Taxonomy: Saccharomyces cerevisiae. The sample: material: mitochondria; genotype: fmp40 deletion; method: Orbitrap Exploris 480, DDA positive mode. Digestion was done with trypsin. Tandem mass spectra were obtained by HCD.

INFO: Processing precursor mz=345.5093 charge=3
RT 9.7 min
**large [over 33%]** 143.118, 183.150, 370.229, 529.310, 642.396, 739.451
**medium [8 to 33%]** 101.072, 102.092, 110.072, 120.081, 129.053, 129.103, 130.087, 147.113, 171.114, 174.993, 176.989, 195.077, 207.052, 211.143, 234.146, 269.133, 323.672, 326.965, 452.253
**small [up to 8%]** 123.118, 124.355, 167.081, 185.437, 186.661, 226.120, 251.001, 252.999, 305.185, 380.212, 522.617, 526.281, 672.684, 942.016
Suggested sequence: QM[Oxidation]LGHFASK, probability 0.99
Modified residues: oxidation on M2
Cleavages seen: 6 of 8
Protein: Large ribosomal subunit protein uL3m (MRPL9, P31334)
Species: Saccharomyces cerevisiae
Measured neutral mass: 1033.506 Da
Ion assignments: 147.113 y1 +K, 234.146 y2 +S, 305.185 y3 +A, 452.253 y4 +F, 323.672 y6 2+ +GH, 380.212 y7 2+ +L, 129.103 y1-H2O, 130.087 y1-NH3, 101.072 a1, 110.072 immonium H, 120.081 immonium F